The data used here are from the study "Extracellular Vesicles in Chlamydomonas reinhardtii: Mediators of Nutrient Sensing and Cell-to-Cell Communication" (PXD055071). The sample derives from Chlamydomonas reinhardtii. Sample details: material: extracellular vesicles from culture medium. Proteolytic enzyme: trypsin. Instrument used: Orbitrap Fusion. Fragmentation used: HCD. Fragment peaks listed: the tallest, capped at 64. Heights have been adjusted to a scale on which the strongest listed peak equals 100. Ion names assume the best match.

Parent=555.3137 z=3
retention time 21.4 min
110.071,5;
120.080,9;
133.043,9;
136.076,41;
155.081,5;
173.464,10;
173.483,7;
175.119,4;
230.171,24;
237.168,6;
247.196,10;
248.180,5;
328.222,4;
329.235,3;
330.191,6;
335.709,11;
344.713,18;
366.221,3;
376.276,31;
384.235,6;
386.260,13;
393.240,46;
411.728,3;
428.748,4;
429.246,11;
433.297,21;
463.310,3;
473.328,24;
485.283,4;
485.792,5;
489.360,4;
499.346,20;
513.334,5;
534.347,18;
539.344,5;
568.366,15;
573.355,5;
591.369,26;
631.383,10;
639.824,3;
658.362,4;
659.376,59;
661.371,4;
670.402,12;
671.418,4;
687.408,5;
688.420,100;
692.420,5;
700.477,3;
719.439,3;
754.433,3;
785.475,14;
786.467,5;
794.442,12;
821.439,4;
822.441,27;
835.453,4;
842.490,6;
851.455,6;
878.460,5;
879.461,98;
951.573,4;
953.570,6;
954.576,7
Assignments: 376.28 y1 +K[TMT6plex], 433.30 y2 +G, 534.35 y3 +T, 591.37 y4 +G, 688.42 y5 +P, 344.71 y5++, 785.48 y6 +P, 393.24 y6++, 842.49 y7 +G, 386.26 b2 +[TMT6plex]-GV, 499.35 b3 +L, 659.38 b4 +C[Carbamidomethyl], 822.44 b5 +Y, 879.46 b6 +G, 573.36 y4-H2O, 670.40 y5-H2O, 335.71 y5-H2O++, 384.24 y6-H2O++, 631.38 a4, 794.44 a5, 155.08 internal GP, 133.04 C(cam) immonium, 136.08 Y immonium, 230.17 cleaved tag
Proposed peptide: [TMT6plex]-GVLC[Carbamidomethyl]YGPPGTGK[TMT6plex] (prob. 99%)
Elemental formula: C69[13C]8H124N16[15N]2O20S; Explained intensity: 73%; Bonds covered: 10 of 11; Organism: Chlamydomonas reinhardtii; Measured neutral mass: 1662.919 Da